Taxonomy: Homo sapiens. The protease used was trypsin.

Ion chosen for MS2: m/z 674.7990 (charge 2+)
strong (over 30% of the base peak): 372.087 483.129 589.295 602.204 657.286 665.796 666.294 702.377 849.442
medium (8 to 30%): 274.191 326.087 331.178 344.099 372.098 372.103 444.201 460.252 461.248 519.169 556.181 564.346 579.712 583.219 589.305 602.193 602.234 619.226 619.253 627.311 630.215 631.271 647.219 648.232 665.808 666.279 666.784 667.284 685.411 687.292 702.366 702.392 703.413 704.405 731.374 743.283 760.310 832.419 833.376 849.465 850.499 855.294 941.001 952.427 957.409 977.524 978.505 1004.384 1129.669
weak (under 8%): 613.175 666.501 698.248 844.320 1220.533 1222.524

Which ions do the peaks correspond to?
274.191,y2 +VR
460.252,y4 +DA
589.295,y5 +E
702.377,y6 +L
849.442,y7 +F
977.524,y8 +Q
1220.533,y9 +Y(ph)
372.098,b2 +QY(ph)
647.219,b4 +QF
760.310,b5 +L
1004.384,b7 +ED
832.419,y7-NH3
483.129,b3-NH3
743.283,b5-NH3
344.099,a2
619.226,a4
665.796,precursor-H2O++
666.294,precursor-NH3++

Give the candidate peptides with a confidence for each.
QY(ph)QFLEDAVR
Probability correct: 0.99